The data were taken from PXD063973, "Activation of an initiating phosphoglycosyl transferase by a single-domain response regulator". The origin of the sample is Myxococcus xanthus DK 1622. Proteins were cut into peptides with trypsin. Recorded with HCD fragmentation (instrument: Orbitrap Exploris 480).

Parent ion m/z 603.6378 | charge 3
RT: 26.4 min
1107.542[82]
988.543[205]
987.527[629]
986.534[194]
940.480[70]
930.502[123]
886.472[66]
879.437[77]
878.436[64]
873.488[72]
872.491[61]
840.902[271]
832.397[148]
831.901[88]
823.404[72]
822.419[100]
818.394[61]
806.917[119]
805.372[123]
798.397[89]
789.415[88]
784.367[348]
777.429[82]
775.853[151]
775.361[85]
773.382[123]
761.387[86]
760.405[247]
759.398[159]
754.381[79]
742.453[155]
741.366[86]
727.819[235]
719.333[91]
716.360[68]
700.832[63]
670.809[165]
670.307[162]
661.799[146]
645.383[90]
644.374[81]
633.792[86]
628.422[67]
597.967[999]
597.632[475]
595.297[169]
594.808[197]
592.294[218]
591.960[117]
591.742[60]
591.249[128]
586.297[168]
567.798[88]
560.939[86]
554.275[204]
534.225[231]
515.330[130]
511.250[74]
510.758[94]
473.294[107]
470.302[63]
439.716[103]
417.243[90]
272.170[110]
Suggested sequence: KLLDQGMAGDNIGALVR plus a calcium ion in place of two protons (+37.947 Da), site not determined (uncertain, 40%); else other (uncertain, 60%)
Ions assigned: {"y(5)": 515.330, "y(6)": 628.422, "y(7)": 742.453, "y(13)++": 670.307, "y(14)++": 727.819, "y(15)++": 784.367, "y(16)++": 840.902, "y(16)+++": 560.939, "b(4)": 470.302, "b(10)++": 534.225, "b(11)++": 591.249, "y(13)-NH3++": 661.799, "y(15)-H2O++": 775.361, "y(15)-NH3++": 775.853, "y(16)-H2O++": 831.901, "y(16)-NH3++": 832.397, "parent-H2O+++": 597.632, "parent-NH3+++": 597.967, "y(13)++ isotope": 670.809}